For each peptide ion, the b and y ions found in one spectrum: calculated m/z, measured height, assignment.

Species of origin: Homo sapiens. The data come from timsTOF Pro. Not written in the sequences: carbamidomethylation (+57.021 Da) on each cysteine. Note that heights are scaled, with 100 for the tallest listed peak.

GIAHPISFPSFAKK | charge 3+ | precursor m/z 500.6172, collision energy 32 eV
mz:242.150, int:70, id:b3+
mz:295.176, int:85, id:b6++
mz:339.203, int:52, id:y6++
mz:379.209, int:93, id:b4+
mz:412.227, int:55, id:b8++
mz:456.253, int:48, id:y8++
mz:580.345, int:56, id:y5+
mz:589.346, int:100, id:b6+
mz:920.499, int:79, id:b9+
mz:1024.583, int:33, id:y9+

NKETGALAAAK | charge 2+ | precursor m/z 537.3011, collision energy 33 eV
mz:218.150, int:100, id:y2+
mz:360.224, int:76, id:y4+
mz:372.188, int:96, id:b3+
mz:473.308, int:76, id:y5+
mz:601.294, int:17, id:b6+
mz:702.414, int:69, id:y8+
mz:714.378, int:47, id:b7+
mz:831.457, int:29, id:y9+

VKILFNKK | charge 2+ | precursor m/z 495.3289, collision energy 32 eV
mz:389.251, int:58, id:y3+
mz:536.319, int:70, id:y4+
mz:649.403, int:100, id:y5+
mz:762.487, int:51, id:y6+
mz:890.582, int:20, id:y7+

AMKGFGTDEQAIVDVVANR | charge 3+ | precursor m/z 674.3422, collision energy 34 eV
mz:360.199, int:87, id:y3+
mz:388.201, int:14, id:b4+
mz:404.687, int:53, id:b8++
mz:459.267, int:31, id:y4+
mz:533.237, int:46, id:b10++
mz:535.270, int:6, id:b5+
mz:558.336, int:56, id:y5+
mz:568.756, int:36, id:b11++
mz:592.291, int:16, id:b6+
mz:625.298, int:42, id:b12++
mz:673.363, int:67, id:y6+
mz:715.368, int:29, id:y13++
mz:772.431, int:100, id:y7+
mz:808.366, int:30, id:b8+
mz:885.515, int:41, id:y8+
mz:937.408, int:41, id:b9+
mz:956.552, int:30, id:y9+
mz:1065.467, int:44, id:b10+
mz:1084.611, int:29, id:y10+
mz:1136.504, int:29, id:b11+

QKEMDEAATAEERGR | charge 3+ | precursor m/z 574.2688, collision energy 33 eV
mz:480.746, int:69, id:y9++
mz:545.268, int:58, id:y10++
mz:602.761, int:38, id:b11++
mz:602.781, int:56, id:y11++
mz:668.302, int:48, id:y12++
mz:732.823, int:54, id:y13++
mz:796.870, int:100, id:y14++
mz:818.411, int:18, id:y7+

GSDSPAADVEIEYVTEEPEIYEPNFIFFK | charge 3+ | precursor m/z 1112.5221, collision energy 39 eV
mz:260.088, int:54, id:b3+
mz:294.181, int:49, id:y2+
mz:441.250, int:49, id:y3+
mz:515.210, int:75, id:b6+
mz:554.334, int:70, id:y4+
mz:586.247, int:44, id:b7+
mz:602.805, int:72, id:y9++
mz:701.274, int:40, id:b8+
mz:701.402, int:40, id:y5+
mz:772.395, int:85, id:y12++
mz:800.342, int:44, id:b9+
mz:836.917, int:55, id:y13++
mz:901.438, int:100, id:y14++
mz:912.498, int:64, id:y7+
mz:929.385, int:32, id:b10+
mz:951.962, int:67, id:y15++
mz:1001.496, int:34, id:y16++
mz:1041.540, int:25, id:y8+
mz:1042.469, int:27, id:b11+
mz:1083.027, int:25, id:y17++
mz:1147.549, int:47, id:y18++
mz:1171.511, int:8, id:b12+
mz:1204.604, int:33, id:y9+
mz:1268.612, int:28, id:y20++
mz:1317.688, int:24, id:y10+
mz:1334.575, int:40, id:b13+
mz:1433.643, int:24, id:b14+
mz:1543.783, int:6, id:y12+
mz:1663.733, int:43, id:b16+

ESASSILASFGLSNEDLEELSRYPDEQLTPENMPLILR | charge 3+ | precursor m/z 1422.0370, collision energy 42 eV
mz:401.287, int:56, id:y3+
mz:575.267, int:100, id:b6+
mz:1082.603, int:35, id:y9+
mz:1163.594, int:45, id:b12+
mz:1591.754, int:27, id:b29++

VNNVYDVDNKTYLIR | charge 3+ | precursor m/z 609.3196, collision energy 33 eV
mz:328.162, int:81, id:b3+
mz:401.287, int:62, id:y3+
mz:454.272, int:44, id:y7++
mz:561.319, int:7, id:y9++
mz:564.350, int:61, id:y4+
mz:618.833, int:78, id:y10++
mz:665.398, int:49, id:y5+
mz:700.364, int:85, id:y11++
mz:749.899, int:65, id:y12++
mz:793.493, int:17, id:y6+
mz:806.920, int:56, id:y13++
mz:863.942, int:100, id:y14++
mz:907.536, int:23, id:y7+
mz:1022.563, int:43, id:y8+
mz:1399.722, int:23, id:y11+

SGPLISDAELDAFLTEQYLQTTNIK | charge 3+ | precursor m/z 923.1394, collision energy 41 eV
mz:242.114, int:57, id:b3+
mz:355.198, int:82, id:b4+
mz:374.240, int:33, id:y3+
mz:468.282, int:68, id:b5+
mz:475.287, int:43, id:y4+
mz:554.803, int:47, id:y9++
mz:555.314, int:13, id:b6+
mz:576.335, int:52, id:y5+
mz:619.325, int:48, id:y10++
mz:670.341, int:28, id:b7+
mz:704.394, int:100, id:y6+
mz:726.391, int:52, id:y12++
mz:741.378, int:25, id:b8+
mz:799.925, int:45, id:y13++
mz:817.478, int:72, id:y7+
mz:870.420, int:20, id:b9+
mz:949.499, int:60, id:y16++
mz:980.541, int:43, id:y8+
mz:983.504, int:15, id:b10+
mz:1014.020, int:4, id:y17++
mz:1098.531, int:50, id:b11+
mz:1108.600, int:30, id:y9+
mz:1169.568, int:38, id:b12+
mz:1237.642, int:17, id:y10+
mz:1316.637, int:35, id:b13+
mz:1338.690, int:18, id:y11+
mz:1340.689, int:4, id:y24++
mz:1429.721, int:22, id:b14+

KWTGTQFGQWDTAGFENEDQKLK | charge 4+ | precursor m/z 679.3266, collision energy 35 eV
mz:388.292, int:100, id:y3+
mz:473.251, int:35, id:b4+
mz:702.357, int:73, id:b6+
mz:747.857, int:40, id:y13++
mz:760.420, int:50, id:y6+
mz:874.463, int:47, id:y7+
mz:1003.505, int:17, id:y8+
mz:1150.574, int:56, id:y9+